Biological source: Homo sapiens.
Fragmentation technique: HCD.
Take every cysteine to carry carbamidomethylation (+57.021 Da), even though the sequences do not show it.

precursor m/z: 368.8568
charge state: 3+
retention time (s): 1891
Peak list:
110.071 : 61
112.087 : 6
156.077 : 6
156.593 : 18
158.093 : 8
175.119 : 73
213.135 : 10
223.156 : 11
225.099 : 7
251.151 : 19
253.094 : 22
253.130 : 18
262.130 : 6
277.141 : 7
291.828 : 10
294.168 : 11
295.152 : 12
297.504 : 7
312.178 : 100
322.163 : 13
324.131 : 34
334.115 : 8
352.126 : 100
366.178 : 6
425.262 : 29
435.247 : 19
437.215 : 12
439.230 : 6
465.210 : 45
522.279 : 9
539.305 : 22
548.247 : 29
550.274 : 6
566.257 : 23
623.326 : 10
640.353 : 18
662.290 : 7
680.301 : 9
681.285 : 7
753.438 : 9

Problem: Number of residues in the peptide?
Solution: 9 residues.

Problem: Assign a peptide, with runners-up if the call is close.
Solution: [Acetyl]-GDHLTNLHR 99%

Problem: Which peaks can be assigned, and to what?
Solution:
mz,ion
175.12,y1
312.18,y2
156.59,y2^2
425.26,y3
213.14,y3^2
539.31,y4
640.35,y5
753.44,y6
297.50,y7^3
352.13,b3
465.21,b4
566.26,b5
680.30,b6
158.09,y1-NH3
294.17,y2-H2O
295.15,y2-NH3
522.28,y4-NH3
623.33,y5-NH3
334.12,b3-H2O
548.25,b5-H2O
662.29,b6-H2O
324.13,a3
437.22,a4
223.16,internal-HL-CO
225.10,internal-DH-CO
251.15,internal-HL
253.09,internal-DH
366.18,internal-DHL
110.07,imm. H
112.09,imm. R-NH3